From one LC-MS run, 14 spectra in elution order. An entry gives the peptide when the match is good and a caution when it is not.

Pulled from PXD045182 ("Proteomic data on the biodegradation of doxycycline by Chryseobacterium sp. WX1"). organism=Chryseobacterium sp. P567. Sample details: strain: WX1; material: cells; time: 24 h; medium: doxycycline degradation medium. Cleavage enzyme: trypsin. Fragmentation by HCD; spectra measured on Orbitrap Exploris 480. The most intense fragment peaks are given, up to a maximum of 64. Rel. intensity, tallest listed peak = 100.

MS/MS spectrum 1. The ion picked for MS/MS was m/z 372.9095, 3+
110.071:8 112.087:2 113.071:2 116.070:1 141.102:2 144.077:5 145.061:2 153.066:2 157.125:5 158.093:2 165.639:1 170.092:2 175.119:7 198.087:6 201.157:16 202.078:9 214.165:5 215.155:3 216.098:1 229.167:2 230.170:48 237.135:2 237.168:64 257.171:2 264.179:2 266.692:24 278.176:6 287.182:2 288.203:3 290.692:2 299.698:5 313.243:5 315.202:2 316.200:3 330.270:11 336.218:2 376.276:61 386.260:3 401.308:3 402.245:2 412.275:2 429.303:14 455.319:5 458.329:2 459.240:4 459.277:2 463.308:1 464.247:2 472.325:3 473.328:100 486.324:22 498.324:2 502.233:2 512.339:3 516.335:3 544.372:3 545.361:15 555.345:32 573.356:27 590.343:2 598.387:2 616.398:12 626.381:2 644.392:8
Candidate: K[TMT6plex]AGSAPK[TMT6plex] (prob. 0.55)
Ion assignments: y2 = 473.328, y2++ = 237.168, y1 = 376.276, tag ion = 230.170, b4-H2O = 555.345, b4 = 573.356, b3 = 486.324, a4 = 545.361, b2 = 429.303, a5 = 616.398, a1 = 330.270, b5 = 644.392, b4-H2O++ = 278.176, internal AGS-H2O = 198.087, y2-H2O = 455.319, b2++ = 215.155, y4++ = 316.200, a2 = 401.308, internal GS = 145.061, b2-NH3 = 412.275, b5-H2O = 626.381, a3 = 458.329, b4++ = 287.182, internal AGS = 216.098

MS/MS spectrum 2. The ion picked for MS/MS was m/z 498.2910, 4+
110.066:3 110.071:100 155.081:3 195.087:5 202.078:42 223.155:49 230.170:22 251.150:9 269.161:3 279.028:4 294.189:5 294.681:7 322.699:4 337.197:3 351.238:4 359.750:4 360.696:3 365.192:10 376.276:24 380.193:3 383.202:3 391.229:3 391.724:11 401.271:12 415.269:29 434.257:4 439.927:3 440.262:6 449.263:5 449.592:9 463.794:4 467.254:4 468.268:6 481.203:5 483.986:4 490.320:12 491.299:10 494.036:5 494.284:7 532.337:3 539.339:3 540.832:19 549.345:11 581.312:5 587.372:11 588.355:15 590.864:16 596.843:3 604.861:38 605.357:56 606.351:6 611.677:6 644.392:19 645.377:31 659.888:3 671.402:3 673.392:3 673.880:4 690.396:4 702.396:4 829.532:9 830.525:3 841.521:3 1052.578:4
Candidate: [TMT6plex]-K[TMT6plex]NQPPGQHGPN[Deamidated]K[TMT6plex] (prob. 0.45) or [TMT6plex]-K[TMT6plex]NQPPGQ[Deamidated]HGPNK[TMT6plex] (prob. 0.40)
Ion assignments, assuming the first: imm H = 110.071, b7++ isotope = 605.357, b7++ = 604.861, y4 = 645.377, b3++ = 415.269, y1 = 376.276, tag ion = 230.170, b6++ = 540.832, y3 = 588.355, y5++ = 391.724, y2 = 491.299, b3 = 829.532, y3++ = 294.681, parent-NH3++++ isotope = 494.284, b9+++ = 468.268, internal HG = 195.087, y9++ = 581.312, parent-NH3++++ = 494.036, b8+++ = 449.263, b4++ = 463.794, b2++ = 351.238, internal PG = 155.081, b8++ = 673.392, internal QPPG = 380.193

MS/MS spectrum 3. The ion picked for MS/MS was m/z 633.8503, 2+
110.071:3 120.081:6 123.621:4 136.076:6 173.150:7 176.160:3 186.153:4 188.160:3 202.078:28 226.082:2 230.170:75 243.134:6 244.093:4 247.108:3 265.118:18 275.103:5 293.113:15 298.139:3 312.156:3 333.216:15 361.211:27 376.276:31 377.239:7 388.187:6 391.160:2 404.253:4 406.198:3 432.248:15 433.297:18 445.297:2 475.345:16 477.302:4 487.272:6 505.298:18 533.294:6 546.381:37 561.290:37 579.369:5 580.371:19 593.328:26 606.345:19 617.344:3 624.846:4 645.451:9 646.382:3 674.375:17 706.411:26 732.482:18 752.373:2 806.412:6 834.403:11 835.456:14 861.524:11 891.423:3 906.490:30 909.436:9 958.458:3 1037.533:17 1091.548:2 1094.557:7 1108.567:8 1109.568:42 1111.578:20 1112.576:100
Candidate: [TMT6plex]-MAELC[Carbamidomethyl]GK[TMT6plex] (prob. 0.99)
Molecular formula: C48[13C]8H97N11[15N]2O15S2; Precursor error: -1.4 ppm; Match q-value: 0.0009
Ion assignments: tag ion = 230.170, b3 = 561.290, y1 = 376.276, y6 = 906.490, b1 = 361.211, y4 = 706.411, y3 = 593.328, y2 = 433.297, b4 = 674.375, b2 = 432.248, a1 = 333.216, y5 = 835.456, b5 = 834.403, a3 = 533.294, a5 = 806.412, parent-H2O++ = 624.846, a2 = 404.253, a4 = 646.382, b6 = 891.423

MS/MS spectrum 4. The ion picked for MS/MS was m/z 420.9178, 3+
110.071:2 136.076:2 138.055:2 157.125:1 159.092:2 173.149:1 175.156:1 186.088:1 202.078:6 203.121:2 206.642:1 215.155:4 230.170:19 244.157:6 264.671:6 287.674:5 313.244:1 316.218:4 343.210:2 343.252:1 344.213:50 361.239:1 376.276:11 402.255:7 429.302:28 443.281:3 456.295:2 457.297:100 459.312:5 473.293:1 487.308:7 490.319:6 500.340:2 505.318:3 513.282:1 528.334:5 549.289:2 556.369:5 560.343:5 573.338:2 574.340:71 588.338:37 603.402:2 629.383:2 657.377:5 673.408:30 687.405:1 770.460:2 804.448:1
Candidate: [TMT6plex]-NIMVDT[Dehydrated]K[TMT6plex] (prob. 0.80) or [TMT6plex]-NIMVD[Dehydrated]TK[TMT6plex] (prob. 0.05)
Ion assignments, assuming the first: b2 = 457.297, y3 = 574.340, b1 = 344.213, b3 = 588.338, y4 = 673.408, a2 = 429.302, tag ion = 230.170, y1 = 376.276, y3++ = 287.674, a3 = 560.343, y2 = 459.312, a1 = 316.218, y5 = 804.448, b4 = 687.405

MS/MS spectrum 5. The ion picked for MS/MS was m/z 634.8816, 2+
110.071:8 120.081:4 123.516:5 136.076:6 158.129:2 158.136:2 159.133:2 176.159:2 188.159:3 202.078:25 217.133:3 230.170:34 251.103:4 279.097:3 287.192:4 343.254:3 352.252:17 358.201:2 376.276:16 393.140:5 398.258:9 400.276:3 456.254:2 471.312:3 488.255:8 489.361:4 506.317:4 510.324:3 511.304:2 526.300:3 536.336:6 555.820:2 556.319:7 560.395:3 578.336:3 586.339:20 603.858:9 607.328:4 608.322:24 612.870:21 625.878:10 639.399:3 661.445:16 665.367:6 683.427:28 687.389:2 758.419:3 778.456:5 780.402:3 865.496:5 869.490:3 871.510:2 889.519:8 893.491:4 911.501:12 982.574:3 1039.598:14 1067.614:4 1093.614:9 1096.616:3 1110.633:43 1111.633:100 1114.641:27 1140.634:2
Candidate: [TMT6plex]-GLADTALK[TMT6plex] plus a sodium ion in place of a proton (+21.982 Da), site not determined (prob. 0.90)
Ion assignments: tag ion = 230.170, b4 = 608.322, y1 = 376.276, y4 = 661.445, parent-H2O++ = 625.878, a7 = 865.496, y2 = 489.361, b7 = 893.491, b1 = 287.192, y3 = 560.395, y6 = 869.490, b3 = 471.312, b2 = 400.276, b6 = 780.402, y7 = 982.574

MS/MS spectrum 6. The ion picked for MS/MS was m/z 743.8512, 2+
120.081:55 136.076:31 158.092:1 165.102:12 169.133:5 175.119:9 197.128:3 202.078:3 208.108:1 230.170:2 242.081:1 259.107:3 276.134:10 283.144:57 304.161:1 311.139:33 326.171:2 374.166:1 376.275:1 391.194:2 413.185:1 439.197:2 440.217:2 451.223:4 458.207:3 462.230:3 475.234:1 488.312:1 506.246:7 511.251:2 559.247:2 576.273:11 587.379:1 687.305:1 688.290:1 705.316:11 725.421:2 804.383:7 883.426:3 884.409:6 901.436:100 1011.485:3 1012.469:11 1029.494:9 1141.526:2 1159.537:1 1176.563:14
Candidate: FYFQPVENASER (prob. 0.99)
Molecular formula: C68H95N17O21; Precursor error: -0.7 ppm; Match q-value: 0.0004
Ion assignments: y8 = 901.436, a2 = 283.144, imm F = 120.081, b2 = 311.139, imm Y = 136.076, y10 = 1176.563, y5 = 576.273, y6 = 705.316, y9-NH3 = 1012.469, internal FQ = 276.134, y9 = 1029.494, y1 = 175.119, y7 = 804.383, y9-H2O++ = 506.246, y8-NH3 = 884.409, internal PV-CO = 169.133, y8++ = 451.223, y4 = 462.230, b3 = 458.207, y8-H2O = 883.426, internal PV = 197.128, y9-H2O = 1011.485, internal PVENA = 511.251, internal PVE = 326.171, y3 = 391.194, y5-NH3 = 559.247, internal PVEN = 440.217, internal YFQ = 439.197, y6-NH3 = 688.290, y6-H2O = 687.305, y3-NH3 = 374.166, y1-NH3 = 158.092, y10-NH3 = 1159.537, y2 = 304.161

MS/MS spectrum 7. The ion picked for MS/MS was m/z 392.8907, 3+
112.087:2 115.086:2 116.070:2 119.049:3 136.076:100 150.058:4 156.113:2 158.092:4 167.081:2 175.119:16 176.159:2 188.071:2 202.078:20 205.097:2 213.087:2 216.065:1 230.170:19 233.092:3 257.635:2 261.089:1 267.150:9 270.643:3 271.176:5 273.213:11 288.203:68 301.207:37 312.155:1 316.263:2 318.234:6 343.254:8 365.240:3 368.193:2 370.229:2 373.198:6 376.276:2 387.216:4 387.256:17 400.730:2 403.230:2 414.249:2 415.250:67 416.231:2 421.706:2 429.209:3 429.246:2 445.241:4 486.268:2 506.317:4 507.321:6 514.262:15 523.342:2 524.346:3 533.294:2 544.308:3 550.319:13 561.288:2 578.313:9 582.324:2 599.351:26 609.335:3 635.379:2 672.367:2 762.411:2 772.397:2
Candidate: [TMT6plex]-ANYLT[Dehydrated]DLR (prob. 0.65) or [TMT6plex]-ANYLTD[Dehydrated]LR (prob. 0.20)
Ion assignments, assuming the first: imm Y = 136.076, y2 = 288.203, b2 = 415.250, b1 = 301.207, y5 = 599.351, tag ion = 230.170, a2 = 387.256, y1 = 175.119, a3 = 550.319, a1 = 273.213, b3 = 578.313, y6-NH3++ = 373.198, y2-NH3 = 271.176, y1-NH3 = 158.092, parent-NH3+++ = 387.216, y3 = 403.230, y6 = 762.411, b3-NH3 = 561.288, y5-NH3 = 582.324, y4 = 486.268, imm R-NH3 = 112.087, internal LT[Dehydrated]D = 312.155

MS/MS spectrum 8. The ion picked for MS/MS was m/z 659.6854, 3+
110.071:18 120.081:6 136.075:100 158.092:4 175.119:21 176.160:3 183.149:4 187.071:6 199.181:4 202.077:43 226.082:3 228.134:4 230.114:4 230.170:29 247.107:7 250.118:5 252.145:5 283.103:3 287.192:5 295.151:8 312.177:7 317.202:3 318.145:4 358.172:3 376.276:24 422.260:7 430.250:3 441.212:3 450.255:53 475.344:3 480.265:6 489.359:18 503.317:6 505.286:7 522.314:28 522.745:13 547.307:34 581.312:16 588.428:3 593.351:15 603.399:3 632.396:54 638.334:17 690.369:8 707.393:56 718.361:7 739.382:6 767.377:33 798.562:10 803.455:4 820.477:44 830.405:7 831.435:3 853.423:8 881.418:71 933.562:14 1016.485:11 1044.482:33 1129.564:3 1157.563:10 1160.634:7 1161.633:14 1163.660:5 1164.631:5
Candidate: [TMT6plex]-SYTGENYLINAPIHR (prob. 0.99)
Molecular formula: C86[13C]4H138N23[15N]O26; Precursor error: +1.3 ppm; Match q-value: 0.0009
Ion assignments: imm Y = 136.075, b6 = 881.418, y6 = 707.393, y7 = 820.477, b5 = 767.377, b7 = 1044.482, tag ion = 230.170, y4 = 522.314, y1 = 175.119, imm H = 110.071, b4 = 638.334, b3 = 581.312, y5 = 593.351, y8 = 933.562, a7 = 1016.485, b8 = 1157.563, y2-NH3 = 295.151, a6 = 853.423, y6-NH3 = 690.369, y4-NH3 = 505.286, y2 = 312.177, internal GE = 187.071, b2 = 480.265, a5 = 739.382, y1-NH3 = 158.092, y7-NH3 = 803.455, internal IN = 228.134, a8 = 1129.564, b1 = 317.202

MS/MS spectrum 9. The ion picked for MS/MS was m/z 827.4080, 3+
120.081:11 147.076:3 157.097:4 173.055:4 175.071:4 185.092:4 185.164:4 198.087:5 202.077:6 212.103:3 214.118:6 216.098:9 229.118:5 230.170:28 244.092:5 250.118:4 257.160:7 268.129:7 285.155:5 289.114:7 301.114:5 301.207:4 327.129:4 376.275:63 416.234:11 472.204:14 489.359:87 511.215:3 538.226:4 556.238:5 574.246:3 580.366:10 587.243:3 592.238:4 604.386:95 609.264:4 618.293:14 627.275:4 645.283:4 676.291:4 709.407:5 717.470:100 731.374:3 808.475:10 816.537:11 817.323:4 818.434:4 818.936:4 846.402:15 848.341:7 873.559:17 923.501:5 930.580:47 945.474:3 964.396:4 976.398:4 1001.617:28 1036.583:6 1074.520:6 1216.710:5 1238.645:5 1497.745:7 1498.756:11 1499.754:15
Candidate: SSNPSTADGFGDQSQAGGVIDLK[TMT6plex] (prob. 0.99)
Molecular formula: C101[13C]4H167N28[15N]O40; Precursor error: -0.3 ppm; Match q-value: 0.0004
Ion assignments: y4 = 717.470, y3 = 604.386, y2 = 489.359, y1 = 376.275, y7 = 930.580, y8 = 1001.617, tag ion = 230.170, y6 = 873.559, internal PSTAD = 472.204, imm F = 120.081, y5 = 816.537, internal QS = 216.098, b3 = 289.114, internal GGV = 214.118, internal DQ = 244.092, internal AGGV = 285.155, internal GDQ = 301.114, y10 = 1216.710, b6-H2O = 556.238, internal QS-H2O = 198.087, internal ID = 229.118, b2 = 175.071, b10 = 964.396, internal DG = 173.055, b7 = 645.283, b7-H2O = 627.275, internal PS = 185.092, b9 = 817.323, internal GV = 157.097, a2 = 147.076, internal NP = 212.103, y20+++ = 731.374, b6 = 574.246, y17-NH3++ = 945.474

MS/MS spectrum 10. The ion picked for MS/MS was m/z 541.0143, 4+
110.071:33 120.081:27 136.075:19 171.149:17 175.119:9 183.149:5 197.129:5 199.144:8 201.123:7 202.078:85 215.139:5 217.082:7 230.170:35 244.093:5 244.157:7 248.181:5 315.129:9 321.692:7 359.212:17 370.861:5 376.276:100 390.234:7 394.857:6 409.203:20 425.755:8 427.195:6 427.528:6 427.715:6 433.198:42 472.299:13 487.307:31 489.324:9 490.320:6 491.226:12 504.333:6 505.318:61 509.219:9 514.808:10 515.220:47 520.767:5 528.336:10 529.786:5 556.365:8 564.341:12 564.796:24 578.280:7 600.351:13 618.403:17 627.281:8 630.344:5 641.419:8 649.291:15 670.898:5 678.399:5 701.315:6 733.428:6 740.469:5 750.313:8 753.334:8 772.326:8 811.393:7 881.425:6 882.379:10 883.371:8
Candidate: [TMT6plex]-ELQSQTLDDMDLEK[TMT6plex] + a calcium ion in place of two protons (+37.947 Da) (site open) (prob. 0.90)
Ion assignments: y1 = 376.276, y2 = 505.318, tag ion = 230.170, y2-H2O = 487.307, b1 = 359.212, y3 = 618.403, b3 = 600.351, b2 = 472.299, y6++ = 509.219, y2-H2O++ = 244.157, y4 = 733.428

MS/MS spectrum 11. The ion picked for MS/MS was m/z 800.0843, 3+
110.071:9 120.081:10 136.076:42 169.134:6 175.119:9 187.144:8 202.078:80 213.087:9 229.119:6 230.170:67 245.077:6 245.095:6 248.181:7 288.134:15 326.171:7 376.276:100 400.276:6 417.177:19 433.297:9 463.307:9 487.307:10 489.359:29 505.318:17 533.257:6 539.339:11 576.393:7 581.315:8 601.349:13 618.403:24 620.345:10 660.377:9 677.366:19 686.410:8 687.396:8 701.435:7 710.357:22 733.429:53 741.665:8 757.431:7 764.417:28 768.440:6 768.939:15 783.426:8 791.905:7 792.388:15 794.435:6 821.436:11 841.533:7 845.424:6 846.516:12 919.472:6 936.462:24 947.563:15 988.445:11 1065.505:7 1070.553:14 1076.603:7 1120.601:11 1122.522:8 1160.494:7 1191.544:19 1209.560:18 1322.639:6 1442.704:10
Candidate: [TMT6plex]-GLSGGYGDEGSLQ[Deamidated]TIDEIK[TMT6plex] (prob. 0.90)
Molecular formula: C98[13C]8H170N22[15N]2O38; Precursor error: -0.3 ppm
Ion assignments: y1 = 376.276, tag ion = 230.170, y4 = 733.429, imm Y = 136.076, y2 = 489.359, b6 = 764.417, b8 = 936.462, y3 = 618.403, b11-H2O = 1191.544, b11 = 1209.560, y6 = 947.563, b5 = 601.349, y5 = 846.516, b7 = 821.436, b3 = 487.307, b10 = 1122.522, b9 = 1065.505, y7 = 1076.603, internal ID = 229.119, b2 = 400.276, b12 = 1322.639, internal DE = 245.077

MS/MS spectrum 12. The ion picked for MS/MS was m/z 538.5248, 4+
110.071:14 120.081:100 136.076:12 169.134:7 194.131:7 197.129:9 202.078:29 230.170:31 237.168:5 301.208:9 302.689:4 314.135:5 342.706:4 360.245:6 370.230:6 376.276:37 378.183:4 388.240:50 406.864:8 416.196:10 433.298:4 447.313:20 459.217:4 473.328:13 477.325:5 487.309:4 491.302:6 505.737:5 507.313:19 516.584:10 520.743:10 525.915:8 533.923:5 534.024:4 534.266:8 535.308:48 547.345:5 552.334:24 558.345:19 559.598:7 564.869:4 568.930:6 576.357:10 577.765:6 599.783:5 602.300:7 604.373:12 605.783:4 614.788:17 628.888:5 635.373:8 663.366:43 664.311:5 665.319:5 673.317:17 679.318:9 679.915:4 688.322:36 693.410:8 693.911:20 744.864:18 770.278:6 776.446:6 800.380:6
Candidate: [TMT6plex]-ASFQIFGNNISEEAK[TMT6plex] with a calcium ion in place of two protons (+37.947 Da); the site is not settled (prob. 0.90)
Ion assignments: imm F = 120.081, b2 = 388.240, b3 = 535.308, b4 = 663.366, y1 = 376.276, y10++ = 688.322, tag ion = 230.170, y2 = 447.313, a3 = 507.313, y3-H2O = 558.345, y11++ = 744.864, y9++ = 614.788, y3 = 576.357, y7-NH3++ = 520.743, b1 = 301.208, y10-H2O++ = 679.318, parent-NH3++++ = 534.266, a4 = 635.373, b2-H2O = 370.230, y12-NH3++ = 800.380, a2 = 360.245, y8-NH3++ = 577.765, b5 = 776.446, y9-H2O++ = 605.783, parent-H2O++++ = 534.024

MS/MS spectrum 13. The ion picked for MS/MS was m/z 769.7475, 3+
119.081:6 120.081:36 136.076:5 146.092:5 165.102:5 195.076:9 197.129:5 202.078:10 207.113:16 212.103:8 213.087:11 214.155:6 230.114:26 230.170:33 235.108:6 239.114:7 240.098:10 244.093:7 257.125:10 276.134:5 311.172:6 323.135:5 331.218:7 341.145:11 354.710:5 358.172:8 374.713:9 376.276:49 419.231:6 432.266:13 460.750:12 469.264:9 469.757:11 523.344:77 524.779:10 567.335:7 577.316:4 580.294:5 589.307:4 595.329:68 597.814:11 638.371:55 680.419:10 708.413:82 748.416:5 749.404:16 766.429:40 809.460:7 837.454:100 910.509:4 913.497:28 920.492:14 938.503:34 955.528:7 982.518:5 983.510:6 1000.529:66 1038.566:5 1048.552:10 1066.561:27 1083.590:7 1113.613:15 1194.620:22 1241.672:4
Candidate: [TMT6plex]-TTYIETQQISFQDFK[TMT6plex] (prob. 0.99)
Molecular formula: C100[13C]8H165N21[15N]2O32; Precursor error: +0.3 ppm; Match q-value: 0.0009
Ion assignments: b5 = 837.454, b4 = 708.413, y2 = 523.344, b3 = 595.329, y6 = 1000.529, y3 = 638.371, y1 = 376.276, y4 = 766.429, imm F = 120.081, b6 = 938.503, tag ion = 230.170, y5 = 913.497, b7 = 1066.561, internal TQ = 230.114, b8 = 1194.620, internal SF-CO = 207.113, y4-NH3 = 749.404, y7 = 1113.613, b6-H2O = 920.492, b2 = 432.266, internal QQ = 257.125, a4 = 680.419, b7-H2O = 1048.552, y4-H2O++ = 374.713, internal TQQ = 358.172, internal TQ-H2O = 212.103, a5 = 809.460, internal QD = 244.093, b1 = 331.218, a3 = 567.335, internal SF = 235.108, y6-NH3 = 983.510, a7 = 1038.566, internal FQ = 276.134, imm Y = 136.076, y4-H2O = 748.416, y6-H2O = 982.518, a6 = 910.509, b3-H2O = 577.316, y8 = 1241.672

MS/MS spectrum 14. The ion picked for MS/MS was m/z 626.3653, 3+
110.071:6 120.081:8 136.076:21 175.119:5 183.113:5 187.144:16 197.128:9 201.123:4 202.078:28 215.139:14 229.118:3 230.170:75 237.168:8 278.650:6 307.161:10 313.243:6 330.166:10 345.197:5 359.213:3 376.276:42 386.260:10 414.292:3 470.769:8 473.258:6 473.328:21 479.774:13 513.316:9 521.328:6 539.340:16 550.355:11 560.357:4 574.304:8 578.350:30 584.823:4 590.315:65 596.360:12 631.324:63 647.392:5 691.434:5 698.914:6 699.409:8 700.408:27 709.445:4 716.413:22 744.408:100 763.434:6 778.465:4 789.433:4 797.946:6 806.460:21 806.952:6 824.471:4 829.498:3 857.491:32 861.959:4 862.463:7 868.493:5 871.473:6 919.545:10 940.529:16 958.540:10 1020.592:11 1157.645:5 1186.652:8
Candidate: [TMT6plex]-DQTGLITLD[Dehydrated]LGYK[TMT6plex] (prob. 0.85)
Molecular formula: C80[13C]8H143N17[15N]2O25; Precursor error: +1.5 ppm; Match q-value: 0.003
Ion assignments: b5 = 744.408, tag ion = 230.170, b4 = 631.324, y1 = 376.276, b6 = 857.491, y3-H2O = 578.350, a5 = 716.413, y5 = 806.460, imm Y = 136.076, b7-H2O = 940.529, y2 = 539.340, internal IT-CO = 187.144, internal IT = 215.139, y3 = 596.360, y7 = 1020.592, y6 = 919.545, b7 = 958.540, internal IT-H2O = 197.128, b3 = 574.304, y2-H2O = 521.328, b2 = 473.258, b1 = 345.197, y4-H2O = 691.434, y5-NH3 = 789.433, y4 = 709.445, a6 = 829.498